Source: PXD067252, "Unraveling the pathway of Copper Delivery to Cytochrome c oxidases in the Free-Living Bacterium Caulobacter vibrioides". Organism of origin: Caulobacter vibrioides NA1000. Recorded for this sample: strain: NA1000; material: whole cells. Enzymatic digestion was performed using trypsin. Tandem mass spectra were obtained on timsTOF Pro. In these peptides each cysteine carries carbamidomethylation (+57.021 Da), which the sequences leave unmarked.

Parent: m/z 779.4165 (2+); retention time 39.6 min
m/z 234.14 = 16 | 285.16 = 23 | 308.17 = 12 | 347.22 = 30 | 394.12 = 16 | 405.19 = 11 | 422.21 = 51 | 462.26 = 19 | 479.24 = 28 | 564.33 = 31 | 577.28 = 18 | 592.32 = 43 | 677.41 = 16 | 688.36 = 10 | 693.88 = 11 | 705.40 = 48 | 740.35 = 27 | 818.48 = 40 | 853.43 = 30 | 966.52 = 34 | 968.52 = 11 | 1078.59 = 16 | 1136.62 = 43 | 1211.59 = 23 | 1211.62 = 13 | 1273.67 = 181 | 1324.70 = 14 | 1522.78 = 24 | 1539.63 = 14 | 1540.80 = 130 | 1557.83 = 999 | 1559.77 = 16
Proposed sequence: NGLHGLIIYDDLSK - 99%
Elemental formula: C70H112N18O22
Calculated mass: 1556.8199 Da
Mass error: -0.9 ppm
Intensity explained: 89%
Bonds covered: 11 of 13
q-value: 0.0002
Protein match: ATP synthase subunit alpha (atpA, B8H5I2)
Residues: 261-274
Stretches of unproven order: N1-G2, S13-K14
Fragment annotation: p 1557.83, y11 1273.67, b4 422.21, b7 705.40, b6 592.32, y10 1136.62, b8 818.48, y8 966.52, a6 564.33, y3 347.22, y7 853.43, b5 479.24, y6 740.35, b3 285.16, b11 1211.59, y4 462.26, y5 577.28, a7 677.41, b10-H2O 1078.59, y2 234.14, internal YDD 394.12, b12 1324.70, internal GLH 308.17, b4-NH3 405.19, y12 2+ 693.88